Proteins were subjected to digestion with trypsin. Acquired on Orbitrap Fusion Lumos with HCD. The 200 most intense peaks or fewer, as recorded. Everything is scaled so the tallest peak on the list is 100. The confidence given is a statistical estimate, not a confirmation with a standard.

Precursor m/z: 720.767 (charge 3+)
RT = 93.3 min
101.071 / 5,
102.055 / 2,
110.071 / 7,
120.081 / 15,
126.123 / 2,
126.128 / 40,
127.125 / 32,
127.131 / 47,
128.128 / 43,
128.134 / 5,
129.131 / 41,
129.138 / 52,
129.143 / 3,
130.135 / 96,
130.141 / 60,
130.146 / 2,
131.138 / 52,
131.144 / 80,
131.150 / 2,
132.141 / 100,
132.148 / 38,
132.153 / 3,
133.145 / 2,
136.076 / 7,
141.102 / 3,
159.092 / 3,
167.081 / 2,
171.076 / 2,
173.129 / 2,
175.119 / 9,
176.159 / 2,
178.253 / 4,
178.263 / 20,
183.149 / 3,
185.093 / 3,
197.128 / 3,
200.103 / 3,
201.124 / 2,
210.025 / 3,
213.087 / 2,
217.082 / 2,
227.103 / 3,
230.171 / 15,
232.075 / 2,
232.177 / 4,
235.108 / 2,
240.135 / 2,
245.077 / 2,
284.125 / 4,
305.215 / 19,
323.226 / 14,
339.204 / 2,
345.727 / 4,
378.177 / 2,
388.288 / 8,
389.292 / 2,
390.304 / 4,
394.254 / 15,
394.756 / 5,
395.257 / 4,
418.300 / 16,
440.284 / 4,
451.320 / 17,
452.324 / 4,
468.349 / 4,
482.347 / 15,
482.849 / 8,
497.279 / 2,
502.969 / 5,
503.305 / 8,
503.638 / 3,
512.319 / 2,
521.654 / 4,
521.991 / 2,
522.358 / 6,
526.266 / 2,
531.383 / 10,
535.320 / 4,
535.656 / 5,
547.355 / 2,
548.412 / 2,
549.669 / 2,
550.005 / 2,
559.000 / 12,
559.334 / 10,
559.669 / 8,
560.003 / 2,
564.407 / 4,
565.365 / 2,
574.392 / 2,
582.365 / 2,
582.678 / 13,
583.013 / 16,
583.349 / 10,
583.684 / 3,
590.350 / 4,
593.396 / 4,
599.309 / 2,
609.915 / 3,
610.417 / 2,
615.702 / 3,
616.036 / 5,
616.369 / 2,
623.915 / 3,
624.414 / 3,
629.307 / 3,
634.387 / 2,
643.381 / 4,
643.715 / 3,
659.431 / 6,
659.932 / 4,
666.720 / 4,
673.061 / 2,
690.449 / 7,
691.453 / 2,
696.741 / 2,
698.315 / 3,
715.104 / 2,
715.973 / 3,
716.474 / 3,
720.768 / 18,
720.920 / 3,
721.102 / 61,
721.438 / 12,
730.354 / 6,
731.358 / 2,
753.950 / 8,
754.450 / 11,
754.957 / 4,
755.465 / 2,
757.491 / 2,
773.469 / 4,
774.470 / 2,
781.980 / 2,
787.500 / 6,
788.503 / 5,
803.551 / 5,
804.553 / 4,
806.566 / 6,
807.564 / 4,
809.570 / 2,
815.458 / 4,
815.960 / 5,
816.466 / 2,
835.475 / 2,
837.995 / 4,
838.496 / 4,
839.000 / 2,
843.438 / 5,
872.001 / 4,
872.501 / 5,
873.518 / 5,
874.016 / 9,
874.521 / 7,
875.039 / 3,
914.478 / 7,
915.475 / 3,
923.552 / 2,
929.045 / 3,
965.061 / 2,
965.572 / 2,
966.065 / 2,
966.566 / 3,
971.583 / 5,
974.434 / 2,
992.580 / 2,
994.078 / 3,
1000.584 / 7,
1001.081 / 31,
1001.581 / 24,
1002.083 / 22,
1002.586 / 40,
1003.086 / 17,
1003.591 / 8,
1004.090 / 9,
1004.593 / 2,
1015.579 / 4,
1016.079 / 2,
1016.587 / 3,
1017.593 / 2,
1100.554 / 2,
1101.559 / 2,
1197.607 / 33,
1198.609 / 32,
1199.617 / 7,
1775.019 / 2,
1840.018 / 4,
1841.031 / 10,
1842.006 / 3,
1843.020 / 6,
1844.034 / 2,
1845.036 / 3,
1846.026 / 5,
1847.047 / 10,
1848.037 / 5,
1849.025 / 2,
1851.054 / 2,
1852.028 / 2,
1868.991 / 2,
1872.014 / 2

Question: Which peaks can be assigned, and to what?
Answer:
y1 +R: 175.119
y5: 629.307
y6 +T: 730.354
y7 +L: 843.438
y8 +A: 914.478
y9 +W: 1100.554
y10 +P: 1197.607
y10^2+: 599.309
y11^2+ +K(tmtpro): 815.458
y12^2+ +L: 872.001
b1 +(tmtpro)-L: 418.300
b2 +L: 531.383
b3^2+ +K(tmtpro): 482.347
b5^2+ +PW: 623.915
b6^2+ +A: 659.431
b7^2+ +L: 715.973
y3-17: 378.177
b4-17^2+: 522.358
b8-18^2+: 757.491
b10-17^2+: 875.039
a1: 390.304
p^3+: 720.768
immonium F: 120.081
immonium Y: 136.076
immonium W: 159.092
cleaved tag: 305.215
reporter: 126.123
reporter: 126.128
reporter: 127.125
reporter: 127.131
reporter: 128.128
reporter: 128.134
reporter: 129.131
reporter: 129.138
reporter: 129.143
reporter: 130.135
reporter: 130.141
reporter: 130.146
reporter: 131.138
reporter: 131.144
reporter: 131.150
reporter: 132.141
reporter: 132.148
reporter: 132.153
reporter: 133.145
b3^2+ M+1: 482.849
b5^2+ M+1: 624.414
b6^2+ M+1: 659.932
b7^2+ M+1: 716.474
y6 M+1: 731.358
y11^2+ M+1: 815.960
y11^2+ M+2: 816.466
y12^2+ M+1: 872.501
y8 M+1: 915.475
y9 M+1: 1101.559
y10 M+1: 1198.609
y10 M+2: 1199.617

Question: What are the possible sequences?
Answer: (tmtpro)-LLK(tmtpro)PWALTFSYGR (0.99)